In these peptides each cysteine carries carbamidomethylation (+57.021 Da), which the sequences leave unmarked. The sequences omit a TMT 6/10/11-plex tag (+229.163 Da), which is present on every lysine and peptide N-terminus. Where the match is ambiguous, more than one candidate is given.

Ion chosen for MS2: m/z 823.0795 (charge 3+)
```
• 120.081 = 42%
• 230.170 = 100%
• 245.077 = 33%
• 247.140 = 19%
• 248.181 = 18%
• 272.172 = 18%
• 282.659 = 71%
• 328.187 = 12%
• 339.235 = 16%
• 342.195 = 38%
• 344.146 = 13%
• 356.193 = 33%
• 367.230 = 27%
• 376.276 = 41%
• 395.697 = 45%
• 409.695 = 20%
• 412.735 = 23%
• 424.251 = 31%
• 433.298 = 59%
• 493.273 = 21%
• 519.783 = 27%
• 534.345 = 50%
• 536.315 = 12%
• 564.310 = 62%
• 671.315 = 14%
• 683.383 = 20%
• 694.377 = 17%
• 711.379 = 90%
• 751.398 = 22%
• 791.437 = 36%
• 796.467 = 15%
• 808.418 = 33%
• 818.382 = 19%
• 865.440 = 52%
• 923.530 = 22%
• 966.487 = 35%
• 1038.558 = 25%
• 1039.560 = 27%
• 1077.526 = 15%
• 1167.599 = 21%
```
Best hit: no peptide assigned
Observed mass: 2466.217 Da

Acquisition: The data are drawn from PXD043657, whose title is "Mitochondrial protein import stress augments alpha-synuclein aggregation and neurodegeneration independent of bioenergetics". The sample was taken from Mus musculus. Recorded for this sample: material: spinal cord, Triton X-100 insoluble fraction; extract: 0.5% Triton X-100 insoluble fraction. Enzyme: trypsin. The instrument used was Orbitrap Fusion Lumos.